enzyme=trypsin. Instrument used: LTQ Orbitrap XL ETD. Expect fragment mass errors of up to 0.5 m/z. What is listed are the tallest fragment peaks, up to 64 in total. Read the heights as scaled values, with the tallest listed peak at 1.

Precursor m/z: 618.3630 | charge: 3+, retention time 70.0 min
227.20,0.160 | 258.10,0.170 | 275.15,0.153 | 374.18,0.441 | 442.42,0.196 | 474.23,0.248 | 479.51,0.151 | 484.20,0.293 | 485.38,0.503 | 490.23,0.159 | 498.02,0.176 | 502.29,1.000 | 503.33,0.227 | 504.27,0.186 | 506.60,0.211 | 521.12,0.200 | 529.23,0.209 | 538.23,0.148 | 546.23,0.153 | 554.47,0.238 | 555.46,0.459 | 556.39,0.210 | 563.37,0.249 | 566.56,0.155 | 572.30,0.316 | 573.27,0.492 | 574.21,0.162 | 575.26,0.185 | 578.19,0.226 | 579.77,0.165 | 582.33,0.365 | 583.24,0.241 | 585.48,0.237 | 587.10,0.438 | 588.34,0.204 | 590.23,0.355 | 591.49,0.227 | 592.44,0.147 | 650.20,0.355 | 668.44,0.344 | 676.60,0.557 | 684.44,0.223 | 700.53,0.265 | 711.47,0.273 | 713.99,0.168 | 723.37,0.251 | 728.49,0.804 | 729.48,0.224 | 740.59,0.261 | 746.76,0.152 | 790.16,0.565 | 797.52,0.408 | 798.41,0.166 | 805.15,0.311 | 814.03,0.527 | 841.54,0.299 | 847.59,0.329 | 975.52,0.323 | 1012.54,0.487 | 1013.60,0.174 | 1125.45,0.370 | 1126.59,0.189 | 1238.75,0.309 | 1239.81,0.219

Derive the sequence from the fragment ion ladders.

The precursor, m/z 618.3630 with charge state 3+, has neutral mass 1852.067 Da.

y ladder as read from the C-terminus, with water plus a proton (19.018) as the base:
y2 275.15: +256.13 = maybe K/Q + K/Q
y3 374.18: +99.03 = V
y4 502.29: +128.11 = K/Q
y6 728.49: +226.20 = possibly E + P, or L/I + L/I
y7 841.54: +113.05 = L/I
From the last y ion to the intact peptide (MH+): 1011.53 = a stretch that the mass alone does not identify

For the b series, read from the N-terminus and start from a proton (1.007):
b2 227.20: +226.19 = possibly E + P, or L/I + L/I
b 555.46: +328.26 = a stretch that the mass alone does not identify
b 668.44: +112.98 = L/I
b 797.52: +129.08 = E
b 1012.54: +215.02 = possibly K/Q + S, or N + T
b 1238.75: +226.21 = possibly E + P, or L/I + L/I

Between the cleavages of b 1238.75 and y 728.49, by the precursor mass: 113.16 = L/I
Between the cleavages of b 1238.75 and y 502.29, by the precursor mass: 113.04 = L/I

Putting the steps together: <226.19><328.26>LE<215.02>LLL(K/Q)V<256.13>. This is not a full sequence. Each L may be isoleucine.

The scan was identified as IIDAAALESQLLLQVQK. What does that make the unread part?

II weighs 226.168, for the gap of 226.19.
DAAA weighs 328.138, for the gap of 328.26.
SQ weighs 215.091, for the gap of 215.02.
QK weighs 256.154, for the gap of 256.13.
Peptide mass: 1852.067 Da (calculated).

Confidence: high
Peak assignments: 502.29 -> y4; 728.49 -> y6; 790.16 -> b15++; 676.60 -> b13++; 814.03 -> y15++; 485.38 -> y8++; 1012.54 -> b10; 555.46 -> b6; 374.18 -> y3; 797.52 -> b8; 650.20 -> y11++; 668.44 -> b7; 1238.75 -> b12; 841.54 -> y7; 484.20 -> b5 or y4-H2O; 711.47 -> y6-NH3; 740.59 -> b14++; 563.37 -> b11++; 554.47 -> b11-H2O++; 503.33 -> y4 M+1; 729.48 -> y6 M+1; 1239.81 -> b12 M+1; 556.39 -> b6 M+1; 529.23 -> y9++; 498.02 -> b10-H2O++; 1013.60 -> b10 M+1; 798.41 -> b8 M+1; 227.20 -> b2; 275.15 -> y2